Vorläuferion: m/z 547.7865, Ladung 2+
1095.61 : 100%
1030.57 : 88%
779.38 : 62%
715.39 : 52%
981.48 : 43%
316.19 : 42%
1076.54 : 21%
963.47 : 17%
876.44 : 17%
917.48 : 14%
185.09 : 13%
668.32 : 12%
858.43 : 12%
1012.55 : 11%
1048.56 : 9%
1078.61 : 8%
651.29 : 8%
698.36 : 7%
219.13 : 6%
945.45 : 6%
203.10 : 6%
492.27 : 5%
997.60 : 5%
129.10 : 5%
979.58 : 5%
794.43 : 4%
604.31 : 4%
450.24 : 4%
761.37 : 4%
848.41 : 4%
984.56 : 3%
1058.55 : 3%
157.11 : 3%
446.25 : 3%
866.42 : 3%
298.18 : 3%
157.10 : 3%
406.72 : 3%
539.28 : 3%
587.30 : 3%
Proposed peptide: RPM[Oxidation]YSKPSI (confidence 0.99)
Modifications: oxidation on M3 | Theoretical neutral mass: 1093.5590 Da | Precursor error: -0.5 ppm | Bond coverage: 4 of 8 | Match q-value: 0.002 | Observed mass: 1093.558 Da | Order not fixed by the main ion series: R1-S5
Fragment matches: 219.13 is y2, 316.19 is y3, 651.29 is b5, 779.38 is b6, 876.44 is b7, 963.47 is b8, 298.18 is y3-H2O, 587.30 is b5-CH4SO, 715.39 is b6-CH4SO, 761.37 is b6-H2O, 858.43 is b7-H2O, 945.45 is b8-H2O

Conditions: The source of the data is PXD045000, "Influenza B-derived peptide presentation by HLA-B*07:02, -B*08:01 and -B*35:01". The biological source of the sample is Homo sapiens. The experiment did not involve protease digestion of the sample. The instrument in this experiment was Q Exactive.